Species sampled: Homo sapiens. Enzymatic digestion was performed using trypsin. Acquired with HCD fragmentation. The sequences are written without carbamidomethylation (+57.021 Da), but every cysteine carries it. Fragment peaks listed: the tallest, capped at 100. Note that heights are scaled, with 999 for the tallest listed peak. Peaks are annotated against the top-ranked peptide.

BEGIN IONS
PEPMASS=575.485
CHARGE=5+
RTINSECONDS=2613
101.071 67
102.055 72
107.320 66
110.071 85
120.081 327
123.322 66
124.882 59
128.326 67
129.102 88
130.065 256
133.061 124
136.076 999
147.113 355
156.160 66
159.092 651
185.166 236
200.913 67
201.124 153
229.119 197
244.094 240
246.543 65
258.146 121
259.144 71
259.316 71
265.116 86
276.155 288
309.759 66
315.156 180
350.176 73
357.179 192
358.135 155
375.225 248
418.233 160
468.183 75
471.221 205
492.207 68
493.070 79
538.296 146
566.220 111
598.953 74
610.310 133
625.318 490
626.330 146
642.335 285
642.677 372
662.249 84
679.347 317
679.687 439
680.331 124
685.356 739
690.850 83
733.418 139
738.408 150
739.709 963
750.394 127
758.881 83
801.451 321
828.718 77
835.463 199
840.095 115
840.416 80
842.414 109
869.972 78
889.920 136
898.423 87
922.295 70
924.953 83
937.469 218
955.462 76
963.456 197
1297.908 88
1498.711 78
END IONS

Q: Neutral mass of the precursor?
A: The expression (m/z − 1.00728) × 5 evaluates to 2872.389 Da.

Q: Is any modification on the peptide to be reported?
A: No.

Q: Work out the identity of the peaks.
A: y1+ +K (147.113) | y2+ +E (276.155) | y3+ +V (375.225) | y4+ +Y (538.296) | y5+ +S (625.318) | y6+ +I (738.408) | y7+ +P (835.463) | y7++ (418.233) | y14++ (801.451) | y15++ +H (869.972) | y17+++ +GE (642.335) | y18+++ +E (685.356) | y19+++ +Y (739.709) | b2+ +ID (229.119) | b3+ +Q (357.179) | b4+ +N (471.221) | b15++ (889.920) | b17+++ +IF (680.331) | y1-H2O+ (129.102) | y2-H2O+ (258.146) | y2-NH3++ (130.065) | a2+ (201.124) | internal DQ (244.094) | internal DQN (358.135) | Imm-Q (101.071) | Imm-E (102.055) | Imm-H (110.071) | Imm-F (120.081) | Imm-Y (136.076) | Imm-W (159.092)

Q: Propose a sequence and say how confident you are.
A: IDQNWYEGEHHGRVGIFPISYVEK (prob. 0.99)

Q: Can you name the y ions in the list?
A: y1, y2, y3, y4, y5, y6, y7, y14, y15, y17, y18 and y19.

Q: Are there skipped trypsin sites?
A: 1 (after R13).

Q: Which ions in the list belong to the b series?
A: b2, b3, b4, b15 and b17.

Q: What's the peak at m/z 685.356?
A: The annotation at m/z 685.356 is y18+++, which stands for the last 18 residues (EGEHHGRVGIFPISYVEK), charge 3+.